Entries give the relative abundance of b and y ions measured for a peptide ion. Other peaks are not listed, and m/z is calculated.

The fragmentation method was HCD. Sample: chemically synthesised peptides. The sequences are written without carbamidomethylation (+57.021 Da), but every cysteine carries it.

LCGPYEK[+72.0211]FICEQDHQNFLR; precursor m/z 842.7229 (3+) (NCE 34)
175.119 897 y1
288.203 304 y2
331.143 449 b3
407.720 87 y6 2+
428.196 97 b4
435.271 188 y3
529.262 86 y8 2+
549.314 370 y4
593.784 65 y9 2+
677.373 530 y5
814.432 999 y6
929.459 432 y7
1057.517 472 y8
1127.023 245 y17 2+
1186.560 412 y9

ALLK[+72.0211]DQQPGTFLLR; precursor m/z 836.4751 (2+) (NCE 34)
175.119 999 y1
185.128 312 b2
288.203 178 y2
298.213 92 b3
706.425 120 y6
803.477 813 y7
931.536 173 y8
1059.595 264 y9
1174.621 447 y10
1374.738 188 y11

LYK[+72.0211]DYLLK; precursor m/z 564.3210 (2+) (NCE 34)
147.113 659 y1
260.197 999 y2
277.155 569 b2
373.281 943 y3
477.271 259 b3
536.344 586 y4

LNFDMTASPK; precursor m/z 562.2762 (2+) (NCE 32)
147.113 531 y1
228.134 999 b2
244.166 875 y2
331.198 510 y3
375.203 67 b3
402.235 235 y4
448.713 45 y8 2+
503.282 285 y5
634.323 490 y6
749.350 608 y7
896.418 951 y8
1010.461 432 y9

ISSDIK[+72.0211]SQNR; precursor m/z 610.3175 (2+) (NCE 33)
175.119 300 y1
201.123 252 b2
288.155 29 b3
289.162 84 y2
352.688 37 y5 2+
403.182 217 b4
409.230 61 y6 2+
417.220 94 y3
504.252 788 y4
516.266 52 b5
553.775 16 y9 2+
704.369 999 y5
817.453 405 y6
932.480 316 y7
1019.512 795 y8
1045.516 14 b9
1106.544 841 y9

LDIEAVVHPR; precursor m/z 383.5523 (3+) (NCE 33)
175.119 561 y1
205.119 167 y3 2+
229.118 454 b2
254.653 98 y4 2+
272.172 914 y2
304.187 61 y5 2+
339.706 52 y6 2+
409.231 659 y3
508.299 962 y4
518.283 72 y9 2+
607.367 572 y5
678.405 999 y6
807.447 947 y7

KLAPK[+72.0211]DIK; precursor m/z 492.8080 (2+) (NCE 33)
147.113 561 y1
242.186 117 b2
260.197 545 y2
313.223 94 b3
336.700 40 y5 2+
375.224 118 y3
575.340 99 y4
672.393 870 y5
725.419 429 b6
743.430 999 y6
856.514 480 y7

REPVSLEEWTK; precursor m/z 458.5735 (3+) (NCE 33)
147.113 815 y1
248.160 839 y2
285.156 133 b5 2+
286.151 922 b2
383.204 858 b3
434.240 421 y3
482.272 951 b4
563.282 334 y4
569.304 999 b5
682.388 146 b6
692.325 889 y5
805.409 277 y6
811.431 92 b7
892.441 310 y7